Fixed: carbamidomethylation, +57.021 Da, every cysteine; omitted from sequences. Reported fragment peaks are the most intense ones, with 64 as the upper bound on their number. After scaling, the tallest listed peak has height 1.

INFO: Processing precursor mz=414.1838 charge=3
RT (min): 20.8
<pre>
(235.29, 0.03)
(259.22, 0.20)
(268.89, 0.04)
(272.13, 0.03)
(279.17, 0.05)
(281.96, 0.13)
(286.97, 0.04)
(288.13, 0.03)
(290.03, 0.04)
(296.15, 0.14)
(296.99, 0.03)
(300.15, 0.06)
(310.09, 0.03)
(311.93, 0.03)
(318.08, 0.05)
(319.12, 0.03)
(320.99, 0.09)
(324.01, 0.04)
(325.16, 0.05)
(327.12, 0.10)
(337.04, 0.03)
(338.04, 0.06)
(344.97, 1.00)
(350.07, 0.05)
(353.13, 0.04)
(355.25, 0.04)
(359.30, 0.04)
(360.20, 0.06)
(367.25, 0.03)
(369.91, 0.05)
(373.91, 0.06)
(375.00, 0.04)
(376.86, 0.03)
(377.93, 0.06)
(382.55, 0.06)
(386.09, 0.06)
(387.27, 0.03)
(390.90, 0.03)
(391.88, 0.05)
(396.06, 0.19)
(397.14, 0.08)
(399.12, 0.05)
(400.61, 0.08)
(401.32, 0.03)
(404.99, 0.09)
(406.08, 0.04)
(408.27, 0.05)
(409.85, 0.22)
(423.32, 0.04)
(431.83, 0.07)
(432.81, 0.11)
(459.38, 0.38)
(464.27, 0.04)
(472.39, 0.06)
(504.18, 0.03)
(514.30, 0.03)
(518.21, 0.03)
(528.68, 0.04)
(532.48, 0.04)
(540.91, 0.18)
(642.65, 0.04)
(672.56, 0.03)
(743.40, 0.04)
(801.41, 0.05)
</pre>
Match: CYVEGDARDR - almost certain, 99%
Mods: only the fixed ones
Molecular formula: C49H77N17O19S
Mass error: -0.5 ppm
Bonds covered: 5 of 9
Neutral mass: 1239.530 Da
Fragment ions:
m/z 259.22: y4^2+
m/z 296.15: a2 or b5-H2O^2+
m/z 324.01: b2
m/z 344.97: y6^2+
m/z 409.85: y7^2+
m/z 423.32: b3
m/z 459.38: y8^2+
m/z 540.91: y9^2+

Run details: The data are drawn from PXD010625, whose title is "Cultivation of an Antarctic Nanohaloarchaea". The study cultivates the Antarctic nanohaloarchaeon Candidatus Nanohaloarchaeum antarcticus and shows it depends on the haloarchaeal host Halorubrum lacusprofundi. Proteomics of an enrichment co-culture rich in the nanohaloarchaeon assessed its metabolic pathways and the very large SPEARE protein. Protein from one culture was separated by gel electrophoresis into molecular-weight slices, and each slice was analysed. Peptides were generated by digestion with trypsin. The instrument in this experiment was Orbitrap Fusion Lumos. Low-resolution MS/MS; allow 0.5 m/z on fragment masses.